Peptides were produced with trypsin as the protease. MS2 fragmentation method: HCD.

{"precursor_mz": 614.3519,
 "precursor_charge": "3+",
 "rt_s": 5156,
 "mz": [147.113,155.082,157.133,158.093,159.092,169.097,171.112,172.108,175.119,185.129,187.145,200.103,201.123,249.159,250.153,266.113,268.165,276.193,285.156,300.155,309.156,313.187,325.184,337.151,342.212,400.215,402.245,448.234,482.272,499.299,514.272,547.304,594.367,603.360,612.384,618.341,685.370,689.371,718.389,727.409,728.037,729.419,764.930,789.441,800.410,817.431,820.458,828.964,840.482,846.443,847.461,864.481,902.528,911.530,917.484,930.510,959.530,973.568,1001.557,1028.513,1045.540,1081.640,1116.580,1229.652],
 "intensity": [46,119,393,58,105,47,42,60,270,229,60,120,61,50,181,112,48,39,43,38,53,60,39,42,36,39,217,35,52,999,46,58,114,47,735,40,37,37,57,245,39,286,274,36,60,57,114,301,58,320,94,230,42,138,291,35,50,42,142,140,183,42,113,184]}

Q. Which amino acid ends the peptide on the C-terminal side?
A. Residue: arginine (R).

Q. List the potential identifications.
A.
* LAQAGYRAVAIDLPGLGR, 0.99

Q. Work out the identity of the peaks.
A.
m/z 175.119: y(1)
m/z 402.245: y(4)
m/z 499.299: y(5)
m/z 250.153: y(5)++
m/z 612.384: y(6)
m/z 727.409: y(7)
m/z 840.482: y(8)
m/z 911.530: y(9)
m/z 1081.640: y(11)
m/z 729.419: y(14)++
m/z 764.930: y(15)++
m/z 828.964: y(16)++
m/z 864.481: y(17)++
m/z 185.129: b(2)
m/z 313.187: b(3)
m/z 930.510: b(9)
m/z 1001.557: b(10)
m/z 1229.652: b(12)
m/z 158.093: y(1)-NH3
m/z 482.272: y(5)-NH3
m/z 820.458: y(16)-NH3++
m/z 157.133: a(2)
m/z 155.082: PG internal
m/z 171.112: AV internal
m/z 172.108: AQ-CO internal
m/z 200.103: AQ internal
m/z 268.165: LPG internal
m/z 300.155: AID internal

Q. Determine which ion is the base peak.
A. What appears at m/z 499.299 is y(5), namely the last 5 residues (PGLGR), charge 1+.

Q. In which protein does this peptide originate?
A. Putative protein-lysine deacylase ABHD14B (ABHD14B, F7BK45), residues 93 to 110.

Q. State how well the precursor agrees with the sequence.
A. Taking 614.3512 as the calculated m/z, the error equals +1.1 ppm.

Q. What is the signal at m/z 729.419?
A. m/z 729.419 is y(14)++: the last 14 residues (GYRAVAIDLPGLGR), charge 2+.